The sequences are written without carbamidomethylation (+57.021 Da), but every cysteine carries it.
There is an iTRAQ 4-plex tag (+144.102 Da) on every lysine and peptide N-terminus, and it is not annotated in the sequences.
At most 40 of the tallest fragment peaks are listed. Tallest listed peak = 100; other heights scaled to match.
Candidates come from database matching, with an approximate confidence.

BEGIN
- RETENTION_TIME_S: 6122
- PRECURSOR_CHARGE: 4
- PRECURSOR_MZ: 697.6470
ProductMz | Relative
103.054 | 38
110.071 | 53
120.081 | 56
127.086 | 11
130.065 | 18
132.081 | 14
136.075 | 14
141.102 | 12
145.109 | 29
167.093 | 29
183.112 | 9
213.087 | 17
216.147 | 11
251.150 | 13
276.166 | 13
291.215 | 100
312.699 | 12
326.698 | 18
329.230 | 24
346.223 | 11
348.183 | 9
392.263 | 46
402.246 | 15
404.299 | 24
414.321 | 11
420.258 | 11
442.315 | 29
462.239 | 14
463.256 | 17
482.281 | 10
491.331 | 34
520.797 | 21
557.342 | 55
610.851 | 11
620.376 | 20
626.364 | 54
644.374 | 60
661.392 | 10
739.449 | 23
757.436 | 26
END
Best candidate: ALLDSLQLGPDSLTVHLIHEVTK
Conf.: fairly high
Alternatives: -
Calculated mass: 2786.5786 Da | Precursor mass error: -7.0 ppm | Intensity explained: 60% | Protein's organism: Homo sapiens
Assigned peaks: 291.22: y1, 644.37: b5, 557.34: b4, 626.36: b5-H2O, 110.07: immonium H, 392.26: y2, 491.33: y3, 442.32: b3, 145.11: intact tag, 757.44: y5, 329.23: b2, 739.45: b6-H2O, 620.38: y4, 213.09: PD internal, 251.15: HL internal, 414.32: a3, 216.15: b1

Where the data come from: The origin of the sample is Homo sapiens. The sample: material: brain vessel tissue; groups in itraq mix: control and three intracranial aneurysm subgroups (pooled). Proteins were subjected to digestion with trypsin. Instrument: LTQ Orbitrap; fragmentation: HCD.